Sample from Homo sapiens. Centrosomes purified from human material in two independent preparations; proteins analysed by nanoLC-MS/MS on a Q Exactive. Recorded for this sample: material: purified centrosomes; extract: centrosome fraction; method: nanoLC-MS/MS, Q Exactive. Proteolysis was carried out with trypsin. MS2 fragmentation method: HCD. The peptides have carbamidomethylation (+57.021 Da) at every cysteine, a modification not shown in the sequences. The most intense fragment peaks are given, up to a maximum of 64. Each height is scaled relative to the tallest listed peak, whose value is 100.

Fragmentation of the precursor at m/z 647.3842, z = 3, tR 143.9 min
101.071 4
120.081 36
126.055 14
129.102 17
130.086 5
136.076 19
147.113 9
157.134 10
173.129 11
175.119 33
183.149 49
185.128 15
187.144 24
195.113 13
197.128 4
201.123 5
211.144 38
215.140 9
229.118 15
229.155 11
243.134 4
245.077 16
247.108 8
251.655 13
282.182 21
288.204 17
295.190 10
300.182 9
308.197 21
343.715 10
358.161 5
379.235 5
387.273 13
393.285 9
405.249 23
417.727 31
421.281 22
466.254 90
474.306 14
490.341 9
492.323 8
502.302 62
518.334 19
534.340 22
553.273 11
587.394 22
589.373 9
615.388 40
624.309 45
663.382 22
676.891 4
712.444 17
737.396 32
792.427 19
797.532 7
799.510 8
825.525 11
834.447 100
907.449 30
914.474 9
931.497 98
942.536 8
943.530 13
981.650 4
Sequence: IAPLPPPPLLPPLATNYR [near certain]
Mods: none | Precursor mass error: +0.7 ppm | Share of listed intensity explained: 64% | Bond coverage: 10 of 17 | Source protein: Centrosome and spindle pole-associated protein 1 (CSPP1, Q1MSJ5) | Observed mass: 1939.131 Da
Matched peaks:
- Y immonium, 136.076
- a2, 157.134
- y1, 175.119
- PL-28 internal, 183.149
- b2, 185.128
- PP internal, 195.113
- PL internal, 211.144
- b3, 282.182
- PLP internal, 308.197
- APLP internal, 379.235
- PLPP internal, 405.249
- y7(2+), 417.727
- PPLL internal, 421.281
- y8(2+), 466.254
- b5-18, 474.306
- b5, 492.323
- PLPPP internal, 502.302
- PPPLL internal, 518.334
- y4, 553.273
- b6, 589.373
- PPPPLL internal, 615.388
- y5, 624.309
- y6, 737.396
- y7, 834.447
- y8-17, 914.474
- y8, 931.497